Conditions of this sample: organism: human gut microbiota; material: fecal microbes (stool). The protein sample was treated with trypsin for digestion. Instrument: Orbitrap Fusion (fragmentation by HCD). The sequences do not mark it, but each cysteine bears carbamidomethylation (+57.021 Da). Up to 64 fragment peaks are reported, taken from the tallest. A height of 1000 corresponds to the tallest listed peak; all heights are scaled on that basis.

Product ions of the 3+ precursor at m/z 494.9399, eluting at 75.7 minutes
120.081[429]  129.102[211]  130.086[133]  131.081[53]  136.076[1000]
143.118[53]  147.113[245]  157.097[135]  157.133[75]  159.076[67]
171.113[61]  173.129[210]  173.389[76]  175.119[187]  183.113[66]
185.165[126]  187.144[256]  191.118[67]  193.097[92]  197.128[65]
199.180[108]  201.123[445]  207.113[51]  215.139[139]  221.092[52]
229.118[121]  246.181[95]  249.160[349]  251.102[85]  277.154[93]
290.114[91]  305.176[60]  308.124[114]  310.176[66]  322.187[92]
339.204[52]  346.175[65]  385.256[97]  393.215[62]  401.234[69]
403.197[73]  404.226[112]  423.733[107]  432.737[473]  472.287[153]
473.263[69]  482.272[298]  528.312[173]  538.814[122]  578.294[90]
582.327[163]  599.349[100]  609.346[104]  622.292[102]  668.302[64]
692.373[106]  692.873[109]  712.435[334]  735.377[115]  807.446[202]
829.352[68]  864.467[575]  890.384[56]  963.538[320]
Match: VGYSIVGPTHSPLR
Estimated confidence: 99%
Not ruled out: none
PTMs: none; Explained intensity: 58%; Backbone bonds with an ion: 11 of 13
Peak identities: 129.102 a2 | 136.076 immonium Y | 157.097 b2 | 173.129 int(SI-CO) | 175.119 y1 | 183.113 int(SI-H2O) | 193.097 int(GY-CO) | 201.123 int(SI) | 221.092 int(GY) | 251.102 int(YS) | 290.114 int(GYS-H2O) | 305.176 y5++ | 308.124 int(GYS) | 385.256 y3 | 404.226 y7++ | 423.733 y8-H2O++ | 432.737 y8++ | 472.287 y4 | 473.263 y9-H2O++ | 482.272 y9++ | 538.814 y10++ | 582.327 y11++ | 609.346 y5 | 692.373 y13++ | 692.873 y13++ M+1 | 807.446 y7 | 864.467 y8 | 963.538 y9